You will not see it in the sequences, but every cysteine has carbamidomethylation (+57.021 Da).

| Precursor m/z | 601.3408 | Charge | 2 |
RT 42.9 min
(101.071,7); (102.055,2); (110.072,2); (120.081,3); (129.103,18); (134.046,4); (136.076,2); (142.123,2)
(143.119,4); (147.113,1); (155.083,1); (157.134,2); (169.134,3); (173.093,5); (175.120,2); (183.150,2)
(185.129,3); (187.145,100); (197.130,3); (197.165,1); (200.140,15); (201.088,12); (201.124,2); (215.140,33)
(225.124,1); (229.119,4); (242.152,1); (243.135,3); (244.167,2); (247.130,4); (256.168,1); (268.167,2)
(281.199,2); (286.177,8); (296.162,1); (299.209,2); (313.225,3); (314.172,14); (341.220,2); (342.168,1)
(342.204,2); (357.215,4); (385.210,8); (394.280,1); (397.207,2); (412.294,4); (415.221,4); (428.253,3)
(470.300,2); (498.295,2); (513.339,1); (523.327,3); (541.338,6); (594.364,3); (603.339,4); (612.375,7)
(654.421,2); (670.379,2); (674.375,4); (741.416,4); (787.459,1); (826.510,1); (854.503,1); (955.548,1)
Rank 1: TLAEIAKVELD 99%
Modifications: none | Mass error: +5.7 ppm | Bond coverage: 8 of 10 | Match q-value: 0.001 | Protein's organism: Homo sapiens | Precursor neutral mass: 1200.667 Da | Peptide ends: one end was not made by the enzyme | Order taken from the database: T1-L2, K7-V8
Peak identities:
  134.046 y1
  247.130 y2
  603.339 y5
  674.375 y6
  787.459 y7
  215.140 b2
  286.177 b3
  415.221 b4
  826.510 b8
  955.548 b9
  229.119 y2-H2O
  197.130 b2-H2O
  268.167 b3-H2O
  397.207 b4-H2O
  187.145 a2
  157.134 internal LA-CO
  173.093 internal AE-CO
  185.129 internal LA
  200.140 internal AK
  201.088 internal AE
  225.124 internal EI-H2O
  243.135 internal EI
  296.162 internal LAE-H2O
  299.209 internal AKV
  313.225 internal IAK
  314.172 internal LAE
  342.204 internal VEL
  357.215 internal KVE
  385.210 internal AEIA
  412.294 internal IAKV
  428.253 internal AKVE
  470.300 internal KVEL
  102.055 imm. E

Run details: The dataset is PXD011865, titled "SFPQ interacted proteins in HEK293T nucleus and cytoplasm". The sample was prepared from Homo sapiens. Experimental condition: strain: HEK293T; material: nuclear fraction; extract: anti-SFPQ immunoprecipitation. Digestion was done with trypsin. Spectra were acquired by HCD fragmentation; the instrument was LTQ Orbitrap Elite.